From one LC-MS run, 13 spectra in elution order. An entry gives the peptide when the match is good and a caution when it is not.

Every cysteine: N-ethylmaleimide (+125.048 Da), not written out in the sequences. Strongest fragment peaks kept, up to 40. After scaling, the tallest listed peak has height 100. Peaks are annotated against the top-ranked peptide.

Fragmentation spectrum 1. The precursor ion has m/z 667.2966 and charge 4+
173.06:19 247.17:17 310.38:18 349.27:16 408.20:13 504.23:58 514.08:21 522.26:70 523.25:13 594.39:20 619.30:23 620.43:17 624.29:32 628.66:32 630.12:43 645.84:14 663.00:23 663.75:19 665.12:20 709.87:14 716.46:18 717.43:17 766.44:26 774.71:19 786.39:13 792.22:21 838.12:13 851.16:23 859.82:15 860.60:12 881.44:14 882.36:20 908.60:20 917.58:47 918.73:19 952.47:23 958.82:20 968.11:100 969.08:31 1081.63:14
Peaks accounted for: y3 (349.27); y5 (594.39); y7 (766.44); y8 (881.44); y9 (952.47); y10 (1081.63); y15++ (859.82); y16++ (917.58); y17++ (968.11); y17+++ (645.84); y21+++ (792.22); y22+++ (838.12); b3 (408.20); b4 (522.26); b5 (619.30); b5++ (310.38); y16-H2O++ (908.60); b4-H2O (504.23); prec-H2O++++ (663.00); b4 isotope (523.25)
Candidate: (ac)-LHDNPLTDENKEHEADTANMSDK
How sure: 90%
Lower-ranked matches: none found
PTMs: acetylation on the N-terminus; Error: +0.4 ppm; Order not shown by the fragments: E9-H13, T17-A18, N19-M20, S21-K23

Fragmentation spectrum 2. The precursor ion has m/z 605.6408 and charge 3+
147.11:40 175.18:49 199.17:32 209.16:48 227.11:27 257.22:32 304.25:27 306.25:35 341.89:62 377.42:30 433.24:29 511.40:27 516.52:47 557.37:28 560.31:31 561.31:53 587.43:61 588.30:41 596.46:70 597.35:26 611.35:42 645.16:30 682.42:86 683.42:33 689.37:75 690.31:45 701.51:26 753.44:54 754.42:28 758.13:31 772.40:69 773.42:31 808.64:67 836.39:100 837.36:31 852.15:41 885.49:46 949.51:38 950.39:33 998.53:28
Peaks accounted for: y1 (175.18); y2 (304.25); y3 (433.24); y4 (561.31); y5 (689.37); y6 (836.39); y7 (949.51); b2 (227.11); b5 (611.35); b6 (682.42); b7 (753.44); b7++ (377.42); b2-H2O (209.16); a2 (199.17); b6 isotope (683.42); y5 isotope (690.31); b7 isotope (754.42); y6 isotope (837.36)
Candidate: (ac)-LAQQQAALLM(ox)QQEER
How sure: 75%
Lower-ranked matches: none found

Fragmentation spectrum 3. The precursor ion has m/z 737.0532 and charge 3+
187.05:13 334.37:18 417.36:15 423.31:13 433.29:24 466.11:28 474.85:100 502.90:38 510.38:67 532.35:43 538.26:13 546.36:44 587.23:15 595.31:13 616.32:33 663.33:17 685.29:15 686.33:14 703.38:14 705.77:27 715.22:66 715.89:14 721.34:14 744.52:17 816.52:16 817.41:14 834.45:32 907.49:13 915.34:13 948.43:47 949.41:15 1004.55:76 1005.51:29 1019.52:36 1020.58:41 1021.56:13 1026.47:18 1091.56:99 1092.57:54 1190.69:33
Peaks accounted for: y5 (616.32); y6 (744.52); y7 (907.49); y8 (1004.55); y8++ (502.90); y9 (1091.56); y9++ (546.36); y10 (1190.69); b4 (433.29); b5 (532.35); b6 (663.33); b8 (834.45); b9 (948.43); b9++ (474.85); b10 (1019.52); b10++ (510.38); b7-NH3 (703.38); b8-H2O (816.52); b9 isotope (949.41); y8 isotope (1005.51); y9 isotope (1092.57)
Candidate: (+26)-LGHVVMGNNAVSPYQQVIEK
How sure: 70%
Lower-ranked matches: none found

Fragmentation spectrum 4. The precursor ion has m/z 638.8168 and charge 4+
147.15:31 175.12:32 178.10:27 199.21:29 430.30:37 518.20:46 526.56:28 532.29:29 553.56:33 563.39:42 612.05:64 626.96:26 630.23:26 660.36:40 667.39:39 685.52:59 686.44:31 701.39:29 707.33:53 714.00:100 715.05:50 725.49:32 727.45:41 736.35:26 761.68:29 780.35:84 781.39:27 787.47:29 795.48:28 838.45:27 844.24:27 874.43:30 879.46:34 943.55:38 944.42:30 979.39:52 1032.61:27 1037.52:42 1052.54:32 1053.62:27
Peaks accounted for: y1 (147.15); y4 (430.30); y7 (795.48); y9 (1052.54); y11++ (612.05); y12++ (685.52); y13++ (714.00); y14++ (787.47); y15++ (844.24); y15+++ (563.39); b6 (707.33); b9 (979.39); b16++ (879.46); y9 isotope (1053.62)
Candidate: KN(deam)NFSDTGNFGFGIQEHIDLGIK
How sure: 45%
Lower-ranked matches: KNN(deam)FSDTGNFGFGIQEHIDLGIK (40%)
Localization is not certain.
Protein's organism: Homo sapiens

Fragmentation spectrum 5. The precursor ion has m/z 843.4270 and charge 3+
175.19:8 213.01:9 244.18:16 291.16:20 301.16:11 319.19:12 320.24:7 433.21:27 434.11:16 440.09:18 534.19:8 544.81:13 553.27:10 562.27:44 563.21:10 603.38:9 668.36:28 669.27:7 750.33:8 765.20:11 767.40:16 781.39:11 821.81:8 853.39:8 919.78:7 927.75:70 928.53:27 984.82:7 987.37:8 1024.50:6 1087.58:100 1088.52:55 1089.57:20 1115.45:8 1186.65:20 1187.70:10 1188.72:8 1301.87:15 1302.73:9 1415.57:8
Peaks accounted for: y1 (175.19); y5 (603.38); y7 (853.39); y9 (1087.58); y10 (1186.65); y13++ (765.20); y14++ (821.81); y16++ (927.75); b2 (319.19); b3 (433.21); b4 (562.27); b2-H2O (301.16); a2 (291.16); a4 (534.19); b4 isotope (563.21); y9 isotope (1088.52); y10 isotope (1187.70)
Candidate: (ac)-IYNEIPDINLDVPHSYSVLER
How sure: 85%
Lower-ranked matches: none found
PTMs: acetylation on the N-terminus; Error: -0.1 ppm; Order not shown by the fragments: I1-Y2, P6-D7, N9-D11, P13-H14, S15-Y16, S17-E20

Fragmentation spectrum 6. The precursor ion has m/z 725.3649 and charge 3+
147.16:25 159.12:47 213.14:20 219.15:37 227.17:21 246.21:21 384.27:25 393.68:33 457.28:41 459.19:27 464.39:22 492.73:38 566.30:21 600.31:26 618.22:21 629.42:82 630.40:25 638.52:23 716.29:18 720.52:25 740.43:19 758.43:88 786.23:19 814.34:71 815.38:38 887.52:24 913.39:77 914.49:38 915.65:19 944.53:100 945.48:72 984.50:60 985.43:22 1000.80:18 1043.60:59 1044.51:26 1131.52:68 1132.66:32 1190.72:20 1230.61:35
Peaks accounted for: y1 (147.16); y2 (246.21); y4 (459.19); y6 (629.42); y7 (758.43); y8 (944.53); y9 (1043.60); y10 (1190.72); b5 (618.22); b7 (814.34); b8 (913.39); b8++ (457.28); b9 (984.50); b9++ (492.73); b10 (1131.52); b10++ (566.30); b11 (1230.61); y7-H2O (740.43); b5-H2O (600.31); immonium W (159.12); y6 isotope (630.40); b7 isotope (815.38); b8 isotope (914.49); y8 isotope (945.48); b9 isotope (985.43); y9 isotope (1044.51); b10 isotope (1132.66)
Candidate: (ac)-YMHSGPVVAM(ox)VWEGLNVVK
How sure: 30%
Lower-ranked matches: none found

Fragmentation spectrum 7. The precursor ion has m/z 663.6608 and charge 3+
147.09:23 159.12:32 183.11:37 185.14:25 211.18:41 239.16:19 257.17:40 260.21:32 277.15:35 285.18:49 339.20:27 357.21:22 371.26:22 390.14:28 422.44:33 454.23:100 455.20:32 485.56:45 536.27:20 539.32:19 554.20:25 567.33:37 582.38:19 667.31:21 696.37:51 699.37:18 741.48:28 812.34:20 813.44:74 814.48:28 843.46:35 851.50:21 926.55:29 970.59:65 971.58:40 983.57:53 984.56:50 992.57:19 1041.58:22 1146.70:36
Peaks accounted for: y1 (147.09); y2 (260.21); y4 (536.27); y5 (699.37); y6 (813.44); y7 (926.55); y8 (983.57); y9 (1146.70); b2 (211.18); b3 (339.20); b4 (454.23); b5 (567.33); b6 (696.37); b7 (843.46); y3-H2O (371.26); a2 (183.11); a5 (539.32); b4 isotope (455.20); y6 isotope (814.48)
Candidate: (+26)-IAQDLEM(ox)YGINYFEIK
How sure: 90%
Lower-ranked matches: none found
PTMs: an acetaldehyde adduct on the N-terminus and oxidation on M7; Error: +0.2 ppm; Order not shown by the fragments: I1-A2, F13-E14

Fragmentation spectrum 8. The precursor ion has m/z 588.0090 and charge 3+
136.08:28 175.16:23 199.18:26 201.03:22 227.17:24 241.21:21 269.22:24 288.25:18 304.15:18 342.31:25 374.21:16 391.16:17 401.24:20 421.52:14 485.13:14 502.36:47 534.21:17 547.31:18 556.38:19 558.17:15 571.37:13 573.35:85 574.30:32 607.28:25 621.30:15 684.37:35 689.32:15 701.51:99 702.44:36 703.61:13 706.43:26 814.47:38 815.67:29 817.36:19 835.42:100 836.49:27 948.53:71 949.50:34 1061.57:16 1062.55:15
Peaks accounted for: y1 (175.16); y2 (288.25); y3 (401.24); y4 (502.36); y5 (573.35); y6 (701.51); y7 (814.47); b5 (607.28); b5++ (304.15); b6 (706.43); b7 (835.42); b8 (948.53); b9 (1061.57); y5-NH3 (556.38); b2-NH3 (241.21); b6-NH3 (689.32); y14++ or b7-H2O (817.36); y5 isotope (574.30); y6 isotope (702.44); b7 isotope (836.49); b8 isotope (949.50)
Candidate: KEVEVVEIIQATIIR with a sodium ion in place of a proton (+21.982 Da); the site is not settled
How sure: 90%
Lower-ranked matches: none found
Protein's organism: Homo sapiens

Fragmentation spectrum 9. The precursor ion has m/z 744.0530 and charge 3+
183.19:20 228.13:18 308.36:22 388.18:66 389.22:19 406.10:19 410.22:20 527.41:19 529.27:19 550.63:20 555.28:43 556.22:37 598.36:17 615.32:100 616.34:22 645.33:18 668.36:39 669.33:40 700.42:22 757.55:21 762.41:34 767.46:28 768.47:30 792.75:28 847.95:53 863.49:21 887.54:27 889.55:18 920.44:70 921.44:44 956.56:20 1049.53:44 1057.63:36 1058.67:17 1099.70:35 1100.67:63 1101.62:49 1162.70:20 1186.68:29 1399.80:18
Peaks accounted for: y5 (645.33); y7 (887.54); y9 (1057.63); y10 (1186.68); y13 (1399.80); y15++ (792.75); b3 (406.10); b3-H2O or y6++ (388.18); y13++ or b6-H2O (700.42); y9 isotope (1058.67)
Candidate: (ac)-TDM(ox)IQALGGVEGILEHTLFK
How sure: 35%
Lower-ranked matches: none found

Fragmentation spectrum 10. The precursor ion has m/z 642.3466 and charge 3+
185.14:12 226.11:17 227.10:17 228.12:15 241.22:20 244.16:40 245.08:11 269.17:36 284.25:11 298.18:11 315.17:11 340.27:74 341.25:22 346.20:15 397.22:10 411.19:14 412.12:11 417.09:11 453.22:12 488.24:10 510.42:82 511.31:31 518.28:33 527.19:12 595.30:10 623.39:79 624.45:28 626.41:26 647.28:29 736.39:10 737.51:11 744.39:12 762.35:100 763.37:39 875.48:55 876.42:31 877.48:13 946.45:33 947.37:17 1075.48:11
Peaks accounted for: y3 (346.20); y5 (518.28); y6 (647.28); y7 (762.35); y8 (875.48); y9 (946.45); y10 (1075.48); y11++ (595.30); b2 (269.17); b3 (340.27); b4 (453.22); b5 (510.42); b6 (623.39); y7-H2O (744.39); a2 (241.22); b5 isotope (511.31); b6 isotope (624.45); y7 isotope (763.37); y8 isotope (876.42); y9 isotope (947.37)
Candidate: (ac)-ILAIGLINEALDEGDAQK
How sure: 90%
Lower-ranked matches: none found
PTMs: acetylation on the N-terminus; Error: +1.4 ppm; Order not shown by the fragments: I1-L2, G14-D15, A16-K18

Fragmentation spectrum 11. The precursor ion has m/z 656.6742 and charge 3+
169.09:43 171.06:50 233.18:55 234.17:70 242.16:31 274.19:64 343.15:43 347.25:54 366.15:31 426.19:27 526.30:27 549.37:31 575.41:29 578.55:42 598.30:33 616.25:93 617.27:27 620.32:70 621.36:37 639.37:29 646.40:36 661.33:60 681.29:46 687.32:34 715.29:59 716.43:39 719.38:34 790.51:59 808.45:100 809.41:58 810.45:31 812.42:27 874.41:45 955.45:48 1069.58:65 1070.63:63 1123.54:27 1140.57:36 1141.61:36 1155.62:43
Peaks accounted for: y2 (234.17); y3 (347.25); y5++ (274.19); y6 (661.33); y7 (808.45); y8 (955.45); y9 (1069.58); y10 (1140.57); b2 (171.06); b3 (242.16); b4 (343.15); b7 (616.25); b8 (715.29); y9-H2O++ (526.30); y10-NH3 (1123.54); b7 isotope (617.27); y7 isotope (809.41)
Candidate: (ac)-AGATSEGVLANFFNSLLSK
How sure: 85%
Lower-ranked matches: none found
PTMs: acetylation on the N-terminus; Error: +0.4 ppm; Order not shown by the fragments: A1-G2, S5-G7, S15-L16, S18-K19

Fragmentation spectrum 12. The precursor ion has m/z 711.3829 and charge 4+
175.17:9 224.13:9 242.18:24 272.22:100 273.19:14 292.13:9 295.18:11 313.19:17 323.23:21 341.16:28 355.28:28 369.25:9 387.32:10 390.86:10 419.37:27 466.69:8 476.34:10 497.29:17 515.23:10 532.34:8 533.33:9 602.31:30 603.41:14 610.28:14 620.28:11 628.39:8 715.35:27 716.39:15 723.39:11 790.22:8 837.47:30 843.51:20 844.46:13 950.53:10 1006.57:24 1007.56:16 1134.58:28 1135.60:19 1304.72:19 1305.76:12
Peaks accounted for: y1 (175.17); y2 (272.22); y3 (387.32); y4 (515.23); y5 (602.31); y6 (715.35); y7 (843.51); y8 (1006.57); y10 (1134.58); y12 (1304.72); b3 (242.18); b4 (341.16); b8++ (355.28); b9++ (390.86); b10 (837.47); b10++ (419.37); b11 (950.53); b12++ (532.34); y3-H2O (369.25); b3-H2O (224.13); b4-H2O (323.23); b7-H2O (620.28); a4 (313.19); y4-H2O or a6 (497.29); y5 isotope (603.41); y6 isotope (716.39); y7 isotope (844.46); y8 isotope (1007.56); y10 isotope (1135.60); y12 isotope (1305.76)
Candidate: (+26)-AGSVPSLAAGLLFGSLAGLGAYQLSQDPR
How sure: 85%
Lower-ranked matches: none found
PTMs: an acetaldehyde adduct on the N-terminus; Error: +0.0 ppm; Protein's organism: Homo sapiens; Order not shown by the fragments: A1-S3, P5-A8, F13-A17, G18-L19, G20-A21

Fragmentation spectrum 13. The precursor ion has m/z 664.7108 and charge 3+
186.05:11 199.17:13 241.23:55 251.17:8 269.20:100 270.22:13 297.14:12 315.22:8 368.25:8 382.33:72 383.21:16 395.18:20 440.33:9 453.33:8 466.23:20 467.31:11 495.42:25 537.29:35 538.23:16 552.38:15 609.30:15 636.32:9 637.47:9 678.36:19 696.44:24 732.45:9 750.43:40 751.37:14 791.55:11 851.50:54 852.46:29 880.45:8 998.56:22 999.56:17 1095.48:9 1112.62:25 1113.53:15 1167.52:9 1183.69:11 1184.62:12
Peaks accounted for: y3 (395.18); y4 (466.23); y5 (537.29); y6 (636.32); y7 (750.43); y8 (851.50); y9 (998.56); y10 (1112.62); y11 (1183.69); b2 (269.20); b3 (382.33); b4 (495.42); b5 (552.38); b6 (609.30); b7 (696.44); b9 (880.45); y7-H2O (732.45); b2-H2O (251.17); b8-H2O (791.55); a2 (241.23); b3 isotope (383.21); y5 isotope (538.23); y7 isotope (751.37); y8 isotope (852.46); y9 isotope (999.56); y10 isotope (1113.53)
Candidate: (ac)-ILIIGGSIANFTNVAATFK
How sure: 90%
Lower-ranked matches: none found
PTMs: acetylation on the N-terminus; Error: +0.7 ppm; Order not shown by the fragments: I1-L2, T17-K19

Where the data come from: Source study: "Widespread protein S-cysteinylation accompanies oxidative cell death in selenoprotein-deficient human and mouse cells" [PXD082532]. Species in the dataset: Homo sapiens and Mus musculus. Recorded for this sample: extract: in-gel tryptic digest. Protease: trypsin. Fragment spectra were generated by HCD and measured on Orbitrap Fusion Lumos. Fragments were measured at unit resolution, so match them within 0.5 m/z.